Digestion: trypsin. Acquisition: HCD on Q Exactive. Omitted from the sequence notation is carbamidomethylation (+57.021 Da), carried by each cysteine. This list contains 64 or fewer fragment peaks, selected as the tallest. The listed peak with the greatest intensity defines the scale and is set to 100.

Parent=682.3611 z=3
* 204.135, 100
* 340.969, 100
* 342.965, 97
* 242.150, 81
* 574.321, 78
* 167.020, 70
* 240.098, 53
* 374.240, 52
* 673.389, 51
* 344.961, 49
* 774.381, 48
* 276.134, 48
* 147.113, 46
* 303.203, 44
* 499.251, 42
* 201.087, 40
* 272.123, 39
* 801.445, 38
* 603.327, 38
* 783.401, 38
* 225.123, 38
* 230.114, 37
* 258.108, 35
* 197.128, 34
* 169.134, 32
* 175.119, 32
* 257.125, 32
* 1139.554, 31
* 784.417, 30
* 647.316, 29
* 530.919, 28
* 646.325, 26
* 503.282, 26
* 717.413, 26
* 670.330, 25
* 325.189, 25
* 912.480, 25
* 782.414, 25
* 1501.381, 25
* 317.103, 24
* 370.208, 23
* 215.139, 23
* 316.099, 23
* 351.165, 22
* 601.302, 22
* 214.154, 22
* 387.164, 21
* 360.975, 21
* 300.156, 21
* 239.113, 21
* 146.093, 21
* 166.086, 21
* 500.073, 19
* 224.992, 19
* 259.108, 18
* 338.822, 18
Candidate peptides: {"LQQEFQLTQQQVAEAVGK": "99%"}
Formula: C89H145N25O30 | Precursor error: +1.2 ppm | Matched intensity: 40% | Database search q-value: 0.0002 | Measured neutral mass: 2044.061 Da
Annotation: y(2) 204.135 | b(2) 242.150 | y(6) 574.321 | y(4) 374.240 | y(7) 673.389 | b(6) 774.381 | y(1) 147.113 | y(3) 303.203 | b(4) 499.251 | internal AEA 272.123 | y(8) 801.445 | b(2)-NH3 225.123 | y(8)-NH3 784.417 | b(5) 646.325 | y(5) 503.282 | y(9)-NH3 912.480 | b(3) 370.208 | a(2) 214.154 | internal VAE 300.156